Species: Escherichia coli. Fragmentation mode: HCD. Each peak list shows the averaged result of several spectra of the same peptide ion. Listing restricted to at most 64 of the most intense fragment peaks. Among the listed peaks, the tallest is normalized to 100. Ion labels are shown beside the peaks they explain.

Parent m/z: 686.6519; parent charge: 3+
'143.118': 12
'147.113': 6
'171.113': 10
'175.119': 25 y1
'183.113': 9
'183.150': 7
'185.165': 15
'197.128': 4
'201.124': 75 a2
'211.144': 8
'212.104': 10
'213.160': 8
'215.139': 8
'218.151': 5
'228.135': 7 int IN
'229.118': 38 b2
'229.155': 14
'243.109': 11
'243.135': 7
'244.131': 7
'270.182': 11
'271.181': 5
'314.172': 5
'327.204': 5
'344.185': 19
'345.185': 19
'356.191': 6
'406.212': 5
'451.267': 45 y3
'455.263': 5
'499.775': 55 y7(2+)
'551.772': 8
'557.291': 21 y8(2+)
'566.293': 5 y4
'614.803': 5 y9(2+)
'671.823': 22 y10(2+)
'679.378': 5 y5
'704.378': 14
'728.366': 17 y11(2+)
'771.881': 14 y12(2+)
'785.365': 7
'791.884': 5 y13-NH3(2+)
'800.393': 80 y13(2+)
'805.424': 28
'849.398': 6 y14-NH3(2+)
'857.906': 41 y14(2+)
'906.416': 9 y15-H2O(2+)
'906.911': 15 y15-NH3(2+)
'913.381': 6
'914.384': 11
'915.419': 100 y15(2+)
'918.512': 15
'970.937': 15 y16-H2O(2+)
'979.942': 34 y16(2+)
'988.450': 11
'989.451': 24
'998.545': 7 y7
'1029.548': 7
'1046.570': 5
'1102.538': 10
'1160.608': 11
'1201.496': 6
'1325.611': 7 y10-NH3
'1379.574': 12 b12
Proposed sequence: VEDDGSINDDYRIDYLR
P(correct): 99%
PTMs: none
Formula: C87H132N24O34
Theoretical neutral mass: 2056.9338 Da
Matched intensity: 63%
Bond coverage: 14 of 16